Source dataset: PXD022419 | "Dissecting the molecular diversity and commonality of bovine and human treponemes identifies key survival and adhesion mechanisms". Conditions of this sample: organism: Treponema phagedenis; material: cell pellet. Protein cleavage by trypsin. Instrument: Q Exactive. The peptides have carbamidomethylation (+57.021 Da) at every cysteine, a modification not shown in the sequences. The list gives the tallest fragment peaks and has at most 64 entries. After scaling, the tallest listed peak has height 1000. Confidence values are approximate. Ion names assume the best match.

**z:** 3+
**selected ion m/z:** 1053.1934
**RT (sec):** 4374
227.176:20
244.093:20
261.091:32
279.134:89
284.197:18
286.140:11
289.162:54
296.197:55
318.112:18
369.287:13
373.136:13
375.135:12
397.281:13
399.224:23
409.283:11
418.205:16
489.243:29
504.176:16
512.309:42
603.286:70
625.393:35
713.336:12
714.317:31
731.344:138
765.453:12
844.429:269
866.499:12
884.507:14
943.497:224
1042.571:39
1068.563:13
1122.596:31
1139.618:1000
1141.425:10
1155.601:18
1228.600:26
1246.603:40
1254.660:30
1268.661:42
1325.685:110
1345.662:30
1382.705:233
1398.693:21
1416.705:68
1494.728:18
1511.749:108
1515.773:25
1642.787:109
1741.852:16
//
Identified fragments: y3 +GGR 289.162, y4 +E 418.205, y5 +A 489.243, y6 +N 603.286, y7 +Q 731.344, y8 +I 844.429, y9 +V 943.497, y10 +V 1042.571, y11 +P 1139.618, y12 +E 1268.661, y13 +G 1325.685, y14 +G 1382.705, y15 +E 1511.749, y16 +M 1642.787, y17 +V 1741.852, b2 +II 227.176, b3 +G 284.197, b4 +I 397.281, b5 +D 512.309, b6 +L 625.393, b9 +GTT 884.507, b12 +N(+0.98)SC 1246.603, b13 +V 1345.662, b14 +A 1416.705, b15 +V 1515.773, y7-H2O 713.336, y7-NH3 714.317, y11-NH3 1122.596, y15-NH3 1494.728, b8-H2O 765.453, b9-H2O 866.499, b11-H2O 1068.563, b12-H2O 1228.600, b14-H2O 1398.693, a4 369.287, internal-EGG 244.093, internal-ME 261.091, internal-GID 286.140, internal-PVV 296.197, internal-MEG 318.112, internal-EGGE 373.136, internal-MEGG 375.135, internal-IGID 399.224, internal-PVVI 409.283
Top candidate: IIGIDLGTTN(+0.98)SCVAVMEGGEPVVIQNAEGGR - 95%
Modifications: deamidation on N10
Molecular formula: C132H221N37O48S2
Calculated mass: 3156.5431 Da
Error: +4.8 ppm
Bonds covered: 23 of 30